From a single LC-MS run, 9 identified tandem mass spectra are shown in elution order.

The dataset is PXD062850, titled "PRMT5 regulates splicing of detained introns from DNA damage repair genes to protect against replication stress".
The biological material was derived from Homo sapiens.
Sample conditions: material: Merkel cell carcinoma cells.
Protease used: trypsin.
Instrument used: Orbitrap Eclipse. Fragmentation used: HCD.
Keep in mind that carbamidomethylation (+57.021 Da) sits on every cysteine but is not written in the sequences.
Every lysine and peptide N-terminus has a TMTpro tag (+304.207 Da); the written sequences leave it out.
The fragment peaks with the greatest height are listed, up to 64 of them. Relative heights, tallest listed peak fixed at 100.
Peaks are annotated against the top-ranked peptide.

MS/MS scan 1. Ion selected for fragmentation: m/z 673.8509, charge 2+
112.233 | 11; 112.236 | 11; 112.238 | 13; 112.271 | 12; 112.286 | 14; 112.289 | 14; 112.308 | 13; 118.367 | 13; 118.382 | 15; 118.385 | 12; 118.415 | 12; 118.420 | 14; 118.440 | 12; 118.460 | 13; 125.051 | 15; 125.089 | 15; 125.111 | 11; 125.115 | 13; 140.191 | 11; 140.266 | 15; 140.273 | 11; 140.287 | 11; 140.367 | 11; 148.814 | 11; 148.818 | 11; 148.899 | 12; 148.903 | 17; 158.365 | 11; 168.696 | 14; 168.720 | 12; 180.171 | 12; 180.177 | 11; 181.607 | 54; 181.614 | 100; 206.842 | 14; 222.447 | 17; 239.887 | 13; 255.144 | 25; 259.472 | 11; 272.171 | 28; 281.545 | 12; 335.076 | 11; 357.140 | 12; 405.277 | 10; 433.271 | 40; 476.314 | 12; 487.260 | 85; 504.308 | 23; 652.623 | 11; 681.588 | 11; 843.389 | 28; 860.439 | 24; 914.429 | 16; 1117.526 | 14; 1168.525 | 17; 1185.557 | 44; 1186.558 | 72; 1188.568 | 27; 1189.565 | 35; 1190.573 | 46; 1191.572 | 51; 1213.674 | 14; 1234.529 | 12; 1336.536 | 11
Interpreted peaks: 272.17: y2 +PR, 487.26: y4 +SQ, 843.39: y8, 914.43: y9 +A, 433.27: b1 +Q, 504.31: b2 +A, 860.44: b6, 255.14: y2-NH3, 405.28: a1, 476.31: a2, 357.14: int(PGSD)
Peptide: QAPGSDSQPR - 0.90
Chemical formula: C49[13C]7H92N16[15N]2O20
Explained intensity: 23%
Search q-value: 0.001
Protein's organism: Homo sapiens

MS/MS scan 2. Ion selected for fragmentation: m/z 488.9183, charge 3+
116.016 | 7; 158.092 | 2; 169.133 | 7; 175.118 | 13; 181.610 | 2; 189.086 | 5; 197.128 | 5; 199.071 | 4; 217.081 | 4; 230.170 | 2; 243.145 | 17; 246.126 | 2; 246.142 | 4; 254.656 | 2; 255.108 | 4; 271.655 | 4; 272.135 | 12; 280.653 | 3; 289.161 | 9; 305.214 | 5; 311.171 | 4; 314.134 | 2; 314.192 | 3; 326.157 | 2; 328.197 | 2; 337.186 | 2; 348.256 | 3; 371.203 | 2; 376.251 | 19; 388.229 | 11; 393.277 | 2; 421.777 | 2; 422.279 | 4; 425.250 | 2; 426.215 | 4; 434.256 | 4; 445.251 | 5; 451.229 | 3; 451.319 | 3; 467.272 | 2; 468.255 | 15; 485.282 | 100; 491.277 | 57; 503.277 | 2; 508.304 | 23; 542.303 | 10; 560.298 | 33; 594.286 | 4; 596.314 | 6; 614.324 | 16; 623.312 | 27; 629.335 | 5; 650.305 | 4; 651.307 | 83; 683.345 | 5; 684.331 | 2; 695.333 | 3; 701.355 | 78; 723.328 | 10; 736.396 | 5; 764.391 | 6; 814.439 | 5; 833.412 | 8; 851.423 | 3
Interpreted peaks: 175.12: y1 +R, 289.16: y2 +N, 388.23: y3 +V, 445.25: y4 +G, 542.30: y5 +P, 271.66: y5^2, 629.34: y6 +S, 434.26: b1 +E, 594.29: b2 +C, 723.33: b3 +E, 158.09: y1-NH3, 272.14: y2-NH3, 371.20: y3-NH3, 695.33: a3, 305.21: whole tag
Peptide: ECELSPGVNR - 0.90
Chemical formula: C54[13C]7H102N16[15N]2O21S
Explained intensity: 14%
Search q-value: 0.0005
Protein's organism: Homo sapiens

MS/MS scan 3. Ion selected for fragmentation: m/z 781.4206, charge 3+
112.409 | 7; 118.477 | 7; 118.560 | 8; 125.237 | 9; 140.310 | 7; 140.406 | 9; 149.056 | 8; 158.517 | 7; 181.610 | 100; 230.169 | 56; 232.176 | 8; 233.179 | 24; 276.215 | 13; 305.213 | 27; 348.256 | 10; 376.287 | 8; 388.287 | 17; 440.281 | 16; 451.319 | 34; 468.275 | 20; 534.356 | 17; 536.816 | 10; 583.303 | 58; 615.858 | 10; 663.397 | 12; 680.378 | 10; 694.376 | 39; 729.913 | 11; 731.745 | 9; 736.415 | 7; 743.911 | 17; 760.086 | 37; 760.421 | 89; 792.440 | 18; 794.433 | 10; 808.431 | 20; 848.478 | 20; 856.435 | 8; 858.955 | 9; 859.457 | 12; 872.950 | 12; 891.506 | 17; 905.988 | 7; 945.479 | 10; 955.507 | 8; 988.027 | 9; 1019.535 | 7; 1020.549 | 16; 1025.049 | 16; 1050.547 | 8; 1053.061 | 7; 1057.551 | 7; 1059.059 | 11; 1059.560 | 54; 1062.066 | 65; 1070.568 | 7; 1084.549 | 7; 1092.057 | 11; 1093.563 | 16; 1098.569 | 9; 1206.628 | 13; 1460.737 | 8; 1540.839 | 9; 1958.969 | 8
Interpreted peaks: 451.32: y1 +K, 856.44: y4 +EEM[Oxidation], 955.51: y5 +V, 1084.55: y6 +E, 468.28: b1 +Y, 583.30: b2 +D, 536.82: b4^2 +GK, 694.38: b6^2 +WE, 743.91: b7^2 +V, 808.43: b8^2 +E, 872.95: b9^2 +E, 534.36: y2-CH4SO, 663.40: y3-CH4SO, 792.44: y4-CH4SO, 891.51: y5-CH4SO, 1020.55: y6-CH4SO, 1206.63: y7-CH4SO, 440.28: a1, 760.09: parent-CH4SO^3, 305.21: whole tag, 760.42: parent-CH4SO^3 M+1
Peptide: YDGKWEVEEM[Oxidation]K - 0.99
Chemical formula: C87[13C]21H167N17[15N]6O31S
Explained intensity: 43%
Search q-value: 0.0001
Protein's organism: Homo sapiens

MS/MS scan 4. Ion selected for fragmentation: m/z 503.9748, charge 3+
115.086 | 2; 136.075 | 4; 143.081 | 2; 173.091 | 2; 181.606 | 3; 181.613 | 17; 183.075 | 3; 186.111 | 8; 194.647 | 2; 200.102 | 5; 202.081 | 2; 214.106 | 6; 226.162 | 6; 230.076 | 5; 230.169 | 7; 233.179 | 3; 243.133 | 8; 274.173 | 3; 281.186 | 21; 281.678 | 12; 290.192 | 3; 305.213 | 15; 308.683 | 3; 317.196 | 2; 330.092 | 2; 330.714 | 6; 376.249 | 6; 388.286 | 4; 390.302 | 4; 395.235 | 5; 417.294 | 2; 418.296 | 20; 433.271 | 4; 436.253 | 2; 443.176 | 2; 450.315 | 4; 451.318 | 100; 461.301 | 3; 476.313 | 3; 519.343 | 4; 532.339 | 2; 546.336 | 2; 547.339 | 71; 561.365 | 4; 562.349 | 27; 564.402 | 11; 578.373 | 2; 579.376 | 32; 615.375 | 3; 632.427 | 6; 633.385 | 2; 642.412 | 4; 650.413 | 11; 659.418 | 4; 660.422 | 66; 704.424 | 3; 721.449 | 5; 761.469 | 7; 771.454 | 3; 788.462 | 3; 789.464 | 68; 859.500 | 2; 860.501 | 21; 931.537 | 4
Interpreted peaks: 451.32: y1 +K, 226.16: y1^2, 579.38: y2 +Q, 290.19: y2^2, 650.41: y3 +A, 721.45: y4 +A, 418.30: b1 +L, 547.34: b2 +E, 660.42: b3 +L, 789.46: b4 +E, 860.50: b5 +A, 931.54: b6 +A, 561.37: y2-H2O, 562.35: y2-NH3, 281.68: y2-NH3^2, 633.39: y3-NH3, 317.20: y3-NH3^2, 704.42: y4-NH3, 642.41: b3-H2O, 771.45: b4-H2O, 390.30: a1, 519.34: a2, 632.43: a3, 761.47: a4, 115.09: int(AA-CO), 143.08: int(AA), 200.10: int(AQ), 243.13: int(EL), 305.21: whole tag
Peptide: LELEAAQK - 0.99
Chemical formula: C55[13C]14H118N12[15N]4O20
Explained intensity: 76%
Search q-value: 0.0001
Protein's organism: Homo sapiens

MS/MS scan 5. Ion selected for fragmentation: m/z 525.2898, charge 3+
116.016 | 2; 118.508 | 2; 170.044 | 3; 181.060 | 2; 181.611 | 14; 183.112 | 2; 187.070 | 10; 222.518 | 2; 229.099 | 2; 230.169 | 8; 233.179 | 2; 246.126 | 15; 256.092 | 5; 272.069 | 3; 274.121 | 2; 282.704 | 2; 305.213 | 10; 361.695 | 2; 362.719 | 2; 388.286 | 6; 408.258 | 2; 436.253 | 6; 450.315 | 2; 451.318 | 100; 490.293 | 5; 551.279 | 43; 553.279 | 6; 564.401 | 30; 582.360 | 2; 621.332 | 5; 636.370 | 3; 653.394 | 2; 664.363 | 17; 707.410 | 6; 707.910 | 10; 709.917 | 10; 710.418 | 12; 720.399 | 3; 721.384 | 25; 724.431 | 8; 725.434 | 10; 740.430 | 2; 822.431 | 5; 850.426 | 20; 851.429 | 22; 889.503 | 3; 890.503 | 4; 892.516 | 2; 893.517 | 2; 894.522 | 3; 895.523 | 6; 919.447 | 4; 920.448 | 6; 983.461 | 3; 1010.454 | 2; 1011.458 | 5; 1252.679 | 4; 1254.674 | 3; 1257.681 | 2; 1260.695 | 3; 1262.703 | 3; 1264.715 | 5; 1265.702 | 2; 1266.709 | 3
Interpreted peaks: 451.32: y1 +K, 564.40: y2 +L, 282.70: y2^2, 724.43: y3 +C, 362.72: y3^2, 436.25: b1 +M, 551.28: b2 +D, 664.36: b3 +L, 721.38: b4 +G, 850.43: b5 +E, 1010.45: b6 +C, 707.41: y3-NH3, 408.26: a1, 636.37: a3, 822.43: a5, 187.07: int(GE), 246.13: int(CL-CO), 274.12: int(CL), 305.21: whole tag
Peptide: MDLGECLK - 0.99
Chemical formula: C55[13C]14H118N12[15N]4O20S2
Explained intensity: 60%
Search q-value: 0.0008
Protein's organism: Homo sapiens

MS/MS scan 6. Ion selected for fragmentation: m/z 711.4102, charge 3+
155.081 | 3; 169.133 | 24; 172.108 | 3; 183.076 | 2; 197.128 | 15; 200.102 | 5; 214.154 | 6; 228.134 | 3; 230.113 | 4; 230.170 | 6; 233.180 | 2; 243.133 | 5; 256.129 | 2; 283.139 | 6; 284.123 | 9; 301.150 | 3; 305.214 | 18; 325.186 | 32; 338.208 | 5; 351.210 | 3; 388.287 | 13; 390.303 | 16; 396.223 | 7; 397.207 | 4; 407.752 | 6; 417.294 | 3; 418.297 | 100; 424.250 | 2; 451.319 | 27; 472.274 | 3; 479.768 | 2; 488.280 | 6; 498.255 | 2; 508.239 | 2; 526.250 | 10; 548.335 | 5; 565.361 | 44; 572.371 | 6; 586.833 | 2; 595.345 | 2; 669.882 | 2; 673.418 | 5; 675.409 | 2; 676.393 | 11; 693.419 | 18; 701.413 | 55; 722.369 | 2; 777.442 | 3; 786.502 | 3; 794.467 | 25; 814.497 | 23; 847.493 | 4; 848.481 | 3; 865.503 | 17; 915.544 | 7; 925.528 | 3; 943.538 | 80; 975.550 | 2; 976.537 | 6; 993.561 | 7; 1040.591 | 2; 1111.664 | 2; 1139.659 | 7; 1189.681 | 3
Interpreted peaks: 451.32: y1 +K, 565.36: y2 +N, 693.42: y3 +Q, 794.47: y4 +T, 865.50: y5 +A, 993.56: y6 +Q, 1189.68: y8 +PV, 595.35: y8^2, 418.30: b1 +L, 572.37: b3 +PG, 701.41: b4 +E, 814.50: b5 +L, 943.54: b6 +E, 1040.59: b7 +P, 1139.66: b8 +V, 548.34: y2-NH3, 675.41: y3-H2O, 676.39: y3-NH3, 777.44: y4-NH3, 847.49: y5-H2O, 848.48: y5-NH3, 424.25: y5-H2O^2, 975.55: y6-H2O, 976.54: y6-NH3, 488.28: y6-H2O^2, 586.83: y8-NH3^2, 925.53: b6-H2O, 390.30: a1, 673.42: a4, 786.50: a5, 915.54: a6, 1111.66: a8, 155.08: int(PG), 169.13: int(PV-CO), 172.11: int(QA-CO), 197.13: int(PV), 200.10: int(QA), 228.13: int(VQ), 230.11: int(TQ), 243.13: int(EL), 283.14: int(QAT-H2O), 284.12: int(PGE), 301.15: int(QAT), 325.19: int(PVQ), 396.22: int(PVQA), 397.21: int(PGEL), 526.25: int(PGELE), 305.21: whole tag
Peptide: LPGELEPVQATQNK - 0.99
Chemical formula: C82[13C]14H160N20[15N]4O29
Explained intensity: 91%
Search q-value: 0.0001
Protein's organism: Homo sapiens

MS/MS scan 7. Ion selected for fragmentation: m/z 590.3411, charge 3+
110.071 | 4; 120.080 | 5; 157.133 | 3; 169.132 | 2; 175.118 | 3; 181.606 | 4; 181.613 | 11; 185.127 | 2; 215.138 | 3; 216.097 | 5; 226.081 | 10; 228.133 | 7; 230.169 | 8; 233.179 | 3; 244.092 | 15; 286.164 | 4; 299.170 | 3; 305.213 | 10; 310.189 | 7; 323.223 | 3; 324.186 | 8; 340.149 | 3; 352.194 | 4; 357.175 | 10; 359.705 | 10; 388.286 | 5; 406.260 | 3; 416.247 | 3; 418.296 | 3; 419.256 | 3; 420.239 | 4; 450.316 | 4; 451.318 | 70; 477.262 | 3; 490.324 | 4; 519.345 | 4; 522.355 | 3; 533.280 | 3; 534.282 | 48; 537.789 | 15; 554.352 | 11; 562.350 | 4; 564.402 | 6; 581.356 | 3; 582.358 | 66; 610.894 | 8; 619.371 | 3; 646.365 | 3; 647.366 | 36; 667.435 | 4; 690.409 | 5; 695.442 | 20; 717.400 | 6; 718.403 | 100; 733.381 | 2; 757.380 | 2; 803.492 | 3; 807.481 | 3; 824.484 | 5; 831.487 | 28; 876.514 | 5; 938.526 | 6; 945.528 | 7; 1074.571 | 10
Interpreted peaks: 451.32: y1 +K, 582.36: y2 +M, 695.44: y3 +L, 824.48: y4 +E, 938.53: y5 +N, 419.26: b1 +N, 534.28: b2 +D, 647.37: b3 +I, 718.40: b4 +A, 831.49: b5 +I, 945.53: b6 +N, 1074.57: b7 +E, 619.37: a3, 690.41: a4, 803.49: a5, 157.13: int(IA-CO), 185.13: int(IA), 216.10: int(NE-CO), 226.08: int(NE-H2O), 228.13: int(IN), 244.09: int(NE), 299.17: int(AIN), 357.18: int(INE), 305.21: whole tag
Peptide: NDIAINELMK - 0.99
Chemical formula: C65[13C]14H135N15[15N]4O23S
Explained intensity: 71%
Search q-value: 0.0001
Protein's organism: Homo sapiens

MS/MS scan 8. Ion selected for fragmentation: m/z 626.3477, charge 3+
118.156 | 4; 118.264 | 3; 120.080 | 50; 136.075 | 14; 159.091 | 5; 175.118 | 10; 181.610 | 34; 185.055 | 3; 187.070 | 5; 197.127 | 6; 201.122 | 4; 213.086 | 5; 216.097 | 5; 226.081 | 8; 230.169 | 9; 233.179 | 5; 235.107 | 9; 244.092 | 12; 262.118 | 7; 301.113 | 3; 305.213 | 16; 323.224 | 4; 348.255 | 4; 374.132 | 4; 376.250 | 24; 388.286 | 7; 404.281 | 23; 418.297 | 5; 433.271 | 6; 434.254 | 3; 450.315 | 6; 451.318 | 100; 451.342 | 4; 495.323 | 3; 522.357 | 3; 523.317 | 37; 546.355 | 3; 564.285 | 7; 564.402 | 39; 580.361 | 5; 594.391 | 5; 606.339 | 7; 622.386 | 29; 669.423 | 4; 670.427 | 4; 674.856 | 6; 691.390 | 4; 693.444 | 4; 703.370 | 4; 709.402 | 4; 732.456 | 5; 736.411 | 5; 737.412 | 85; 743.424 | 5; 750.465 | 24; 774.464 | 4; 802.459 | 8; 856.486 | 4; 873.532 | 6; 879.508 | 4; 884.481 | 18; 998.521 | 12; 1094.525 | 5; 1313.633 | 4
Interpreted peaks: 451.32: y1 +K, 564.40: y2 +I, 693.44: y3 +E, 750.47: y4 +G, 879.51: y5 +E, 376.25: b1 +A, 523.32: b2 +F, 622.39: b3 +V, 737.41: b4 +D, 884.48: b5 +F, 998.52: b6 +N, 1313.63: b9 +EGE, 732.46: y4-H2O, 348.26: a1, 495.32: a2, 594.39: a3, 856.49: a5, 187.07: int(EG), 216.10: int(NE-CO), 226.08: int(NE-H2O), 244.09: int(NE), 262.12: int(FN), 301.11: int(NEG), 120.08: Imm-F, 305.21: whole tag
Peptide: AFVDFNEGEIK - 0.99
Chemical formula: C74[13C]14H135N15[15N]4O25
Explained intensity: 66%
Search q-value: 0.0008
Protein's organism: Homo sapiens

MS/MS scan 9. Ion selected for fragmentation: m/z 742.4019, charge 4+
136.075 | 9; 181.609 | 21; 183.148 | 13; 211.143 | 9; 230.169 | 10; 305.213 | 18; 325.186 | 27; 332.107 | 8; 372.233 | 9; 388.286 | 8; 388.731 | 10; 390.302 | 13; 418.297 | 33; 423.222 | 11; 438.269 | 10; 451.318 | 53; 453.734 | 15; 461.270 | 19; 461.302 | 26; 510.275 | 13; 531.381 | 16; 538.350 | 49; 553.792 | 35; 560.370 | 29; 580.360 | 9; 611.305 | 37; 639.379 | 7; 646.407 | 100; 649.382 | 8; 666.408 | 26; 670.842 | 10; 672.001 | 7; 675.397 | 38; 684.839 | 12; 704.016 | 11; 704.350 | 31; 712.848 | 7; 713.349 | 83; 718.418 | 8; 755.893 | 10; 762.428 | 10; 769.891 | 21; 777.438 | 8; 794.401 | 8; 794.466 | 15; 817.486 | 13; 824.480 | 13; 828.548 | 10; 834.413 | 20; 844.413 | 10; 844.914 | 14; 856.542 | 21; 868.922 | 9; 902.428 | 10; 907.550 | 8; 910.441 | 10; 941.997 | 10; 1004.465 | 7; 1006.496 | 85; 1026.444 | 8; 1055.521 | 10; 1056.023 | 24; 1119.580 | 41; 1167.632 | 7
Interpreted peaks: 451.32: y1 +K, 538.35: y2 +S, 666.41: y3 +Q, 794.47: y4 +Q, 907.55: y5 +L, 1167.63: y7 +EM, 461.30: b2 +GV, 560.37: b3 +V, 675.40: b4 +D, 762.43: b5 +S, 1006.50: b7 +ED, 1119.58: b8 +L, 649.38: y3-NH3, 777.44: y4-NH3, 388.73: y4-H2O^2, 325.19: int(PLN), 332.11: int(DSE), 438.27: int(LPLN), 305.21: whole tag
Peptide: GVVDSEDLPLNISREMLQQSK - 0.90
Chemical formula: C115[13C]14H218N30[15N]4O42S
Explained intensity: 38%
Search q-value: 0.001